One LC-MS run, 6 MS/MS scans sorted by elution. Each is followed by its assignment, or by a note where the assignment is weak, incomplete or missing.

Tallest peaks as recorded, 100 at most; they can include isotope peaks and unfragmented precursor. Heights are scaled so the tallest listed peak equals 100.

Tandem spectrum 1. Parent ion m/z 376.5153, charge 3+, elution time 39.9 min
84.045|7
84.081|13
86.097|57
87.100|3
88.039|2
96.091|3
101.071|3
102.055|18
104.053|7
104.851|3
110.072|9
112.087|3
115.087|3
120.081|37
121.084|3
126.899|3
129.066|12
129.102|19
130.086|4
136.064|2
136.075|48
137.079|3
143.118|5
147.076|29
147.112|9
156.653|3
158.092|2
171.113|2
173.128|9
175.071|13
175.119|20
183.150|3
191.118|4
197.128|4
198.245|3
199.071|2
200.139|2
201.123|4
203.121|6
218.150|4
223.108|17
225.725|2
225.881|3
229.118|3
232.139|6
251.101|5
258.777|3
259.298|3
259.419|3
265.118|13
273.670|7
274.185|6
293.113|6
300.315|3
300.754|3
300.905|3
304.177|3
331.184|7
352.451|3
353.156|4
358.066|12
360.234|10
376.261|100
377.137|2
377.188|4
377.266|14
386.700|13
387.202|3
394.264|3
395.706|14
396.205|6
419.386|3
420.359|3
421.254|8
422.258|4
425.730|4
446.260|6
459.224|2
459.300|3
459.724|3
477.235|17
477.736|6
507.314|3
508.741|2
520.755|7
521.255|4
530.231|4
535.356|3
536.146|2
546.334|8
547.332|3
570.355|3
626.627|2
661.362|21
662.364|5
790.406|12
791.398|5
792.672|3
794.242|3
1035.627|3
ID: unidentified

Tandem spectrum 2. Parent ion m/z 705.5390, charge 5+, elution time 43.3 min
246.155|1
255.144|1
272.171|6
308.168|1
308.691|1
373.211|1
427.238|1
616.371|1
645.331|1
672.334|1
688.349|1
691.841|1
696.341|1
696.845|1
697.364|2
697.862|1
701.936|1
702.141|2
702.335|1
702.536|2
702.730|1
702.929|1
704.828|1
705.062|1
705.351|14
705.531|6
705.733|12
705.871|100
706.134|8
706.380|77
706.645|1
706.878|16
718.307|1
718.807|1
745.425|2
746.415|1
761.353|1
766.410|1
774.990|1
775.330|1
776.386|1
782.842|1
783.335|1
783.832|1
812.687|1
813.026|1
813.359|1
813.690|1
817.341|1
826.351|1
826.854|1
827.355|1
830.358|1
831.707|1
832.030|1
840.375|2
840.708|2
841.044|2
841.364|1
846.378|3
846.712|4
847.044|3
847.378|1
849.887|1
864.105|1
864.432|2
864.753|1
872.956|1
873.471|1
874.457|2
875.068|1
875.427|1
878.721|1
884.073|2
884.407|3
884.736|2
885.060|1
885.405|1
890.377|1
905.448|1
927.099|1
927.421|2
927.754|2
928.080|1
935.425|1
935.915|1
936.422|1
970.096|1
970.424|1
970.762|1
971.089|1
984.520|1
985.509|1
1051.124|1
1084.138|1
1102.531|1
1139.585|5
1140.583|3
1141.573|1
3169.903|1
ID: none found

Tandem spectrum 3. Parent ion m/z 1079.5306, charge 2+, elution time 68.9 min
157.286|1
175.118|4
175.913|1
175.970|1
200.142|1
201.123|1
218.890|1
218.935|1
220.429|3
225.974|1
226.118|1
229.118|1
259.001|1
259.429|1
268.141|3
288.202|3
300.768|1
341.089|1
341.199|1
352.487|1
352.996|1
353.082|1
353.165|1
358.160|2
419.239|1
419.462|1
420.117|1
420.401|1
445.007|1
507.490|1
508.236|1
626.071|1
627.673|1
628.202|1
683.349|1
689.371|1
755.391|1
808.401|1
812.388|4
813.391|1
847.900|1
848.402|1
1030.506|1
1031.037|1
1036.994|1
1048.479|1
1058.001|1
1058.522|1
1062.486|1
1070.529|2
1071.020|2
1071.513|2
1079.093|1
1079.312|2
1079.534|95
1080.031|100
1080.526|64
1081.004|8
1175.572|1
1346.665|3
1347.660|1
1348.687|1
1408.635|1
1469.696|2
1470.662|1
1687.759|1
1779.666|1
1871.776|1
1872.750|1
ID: [Gln->pyro-Glu]-QRPVPQPSSASLDEYTLMR [probable, 90%]
Mods: cyclisation to pyroglutamate on the N-terminus | Monoisotopic mass: 2157.0525 Da | Bonds covered: 7 of 18 | Order not fixed by the main ion series: Q1-R2, P3-V4, P5-Q6, P7-D13, Y15-T16, L17-M18
Fragment ions: y1 +R at 175.118, y3 +LM at 419.239, y5 +YT at 683.349, y6 +E at 812.388, y13 at 1469.696, y15++ +PQ at 847.900, b2 +[Gln->pyro-Glu]-QR at 268.141, b6 at 689.371, b13 at 1346.665, prec-H2O++ at 1070.529, prec++ at 1079.534, int LDE at 358.160, y6 isotope at 813.391, y15++ isotope at 848.402, prec++ isotope at 1080.031, prec++ 2nd isotope at 1080.526, b13 isotope at 1347.660

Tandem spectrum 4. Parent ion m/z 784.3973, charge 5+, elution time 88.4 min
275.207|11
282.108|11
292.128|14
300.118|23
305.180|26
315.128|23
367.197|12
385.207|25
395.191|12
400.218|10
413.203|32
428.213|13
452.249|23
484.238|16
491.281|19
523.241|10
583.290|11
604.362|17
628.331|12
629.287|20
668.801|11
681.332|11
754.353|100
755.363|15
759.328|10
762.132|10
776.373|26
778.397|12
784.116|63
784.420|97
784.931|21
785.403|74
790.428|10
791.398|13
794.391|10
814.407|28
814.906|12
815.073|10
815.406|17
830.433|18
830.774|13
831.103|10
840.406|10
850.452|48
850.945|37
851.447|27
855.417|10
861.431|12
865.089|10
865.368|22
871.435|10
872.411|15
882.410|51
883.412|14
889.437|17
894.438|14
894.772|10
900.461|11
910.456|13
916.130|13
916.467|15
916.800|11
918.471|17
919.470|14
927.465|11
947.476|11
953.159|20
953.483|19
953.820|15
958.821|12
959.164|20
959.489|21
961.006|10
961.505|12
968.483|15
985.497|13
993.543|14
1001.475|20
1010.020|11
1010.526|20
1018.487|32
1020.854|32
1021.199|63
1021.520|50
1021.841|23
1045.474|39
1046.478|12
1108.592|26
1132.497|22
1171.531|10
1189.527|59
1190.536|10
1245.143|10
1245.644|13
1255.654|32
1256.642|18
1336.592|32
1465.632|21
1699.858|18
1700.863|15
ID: ETSLAENIWQEQPHSKGPSVPFSIFDEFLLSEKK [probable, 90%]
Mods: none | Monoisotopic mass: 3916.9523 Da | Bonds covered: 11 of 33 | Order not fixed by the main ion series: E1-I8, E11-Q12, P13-V20, P21-I24, E27-L29, S31-E32
Fragment ions: y2 +KK at 275.207, y4 +SE at 491.281, y5 +L at 604.362, y8 +EFL at 993.543, y9 +D at 1108.592, y10 +F at 1255.654, y10++ at 628.331, y14++ at 850.452, y22++ at 1245.143, y22+++ at 830.433, y24+++ +EQ at 916.130, y25+++ +Q at 958.821, y26+++ +W at 1020.854, y29-H2O++ at 1699.858, b3-H2O at 300.118, b4-H2O at 413.203, b5-H2O at 484.238, b8-H2O at 840.406, int AEN at 315.128, int LAEN at 428.213, y22+++ isotope at 830.774, y22+++ 2nd isotope at 831.103, y24+++ isotope at 916.467, y24+++ 2nd isotope at 916.800, y22++ isotope at 1245.644
Another precursor seems to contribute: NISANEFLEFGSYQGNMFGTK, 3+, precursor 785.36. Ions: y3 at 305.180, y4 at 452.249, y5 at 583.290, b6 at 629.287, y7 at 754.353, y8 at 882.410, b8 at 889.437, y9 at 1045.474, y10 at 1132.497, y11 at 1189.527, y12 at 1336.592, y13 at 1465.632

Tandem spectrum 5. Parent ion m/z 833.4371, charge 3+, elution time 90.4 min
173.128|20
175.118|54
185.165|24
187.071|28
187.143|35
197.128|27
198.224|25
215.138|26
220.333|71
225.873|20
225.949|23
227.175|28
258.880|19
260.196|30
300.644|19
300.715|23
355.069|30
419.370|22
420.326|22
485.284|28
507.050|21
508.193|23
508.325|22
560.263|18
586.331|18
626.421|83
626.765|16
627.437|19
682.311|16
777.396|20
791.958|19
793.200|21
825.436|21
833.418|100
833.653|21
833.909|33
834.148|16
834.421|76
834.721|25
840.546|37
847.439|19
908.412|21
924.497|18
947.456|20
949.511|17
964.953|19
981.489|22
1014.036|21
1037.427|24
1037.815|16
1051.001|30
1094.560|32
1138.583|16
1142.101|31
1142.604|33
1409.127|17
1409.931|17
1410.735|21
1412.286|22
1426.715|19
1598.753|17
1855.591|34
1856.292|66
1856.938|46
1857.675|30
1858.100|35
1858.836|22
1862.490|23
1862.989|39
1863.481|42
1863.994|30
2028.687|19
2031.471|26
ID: none found

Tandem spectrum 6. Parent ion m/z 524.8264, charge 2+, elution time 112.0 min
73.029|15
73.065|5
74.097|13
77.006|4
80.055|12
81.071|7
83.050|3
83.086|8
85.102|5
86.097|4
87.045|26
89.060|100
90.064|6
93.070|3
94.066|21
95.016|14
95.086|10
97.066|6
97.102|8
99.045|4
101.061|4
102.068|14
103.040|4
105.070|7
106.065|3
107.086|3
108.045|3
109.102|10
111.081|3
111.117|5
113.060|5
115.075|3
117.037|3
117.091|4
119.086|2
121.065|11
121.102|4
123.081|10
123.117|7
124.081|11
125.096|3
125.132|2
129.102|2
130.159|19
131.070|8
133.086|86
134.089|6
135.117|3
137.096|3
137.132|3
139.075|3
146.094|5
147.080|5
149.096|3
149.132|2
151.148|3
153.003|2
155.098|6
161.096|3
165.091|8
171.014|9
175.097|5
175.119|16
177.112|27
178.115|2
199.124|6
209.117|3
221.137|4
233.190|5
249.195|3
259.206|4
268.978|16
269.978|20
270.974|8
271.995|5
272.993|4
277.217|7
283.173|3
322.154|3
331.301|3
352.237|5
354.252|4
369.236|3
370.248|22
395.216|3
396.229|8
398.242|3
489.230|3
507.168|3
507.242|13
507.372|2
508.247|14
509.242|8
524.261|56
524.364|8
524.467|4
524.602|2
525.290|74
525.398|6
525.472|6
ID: no reliable match

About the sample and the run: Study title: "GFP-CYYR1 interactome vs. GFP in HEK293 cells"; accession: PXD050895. Biological source: Homo sapiens. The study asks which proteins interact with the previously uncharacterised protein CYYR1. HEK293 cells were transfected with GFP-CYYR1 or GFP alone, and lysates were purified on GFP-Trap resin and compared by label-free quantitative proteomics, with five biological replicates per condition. Protease for the digest: trypsin. The peptide ions were fragmented by HCD; the mass spectrometer was Q Exactive HF-X.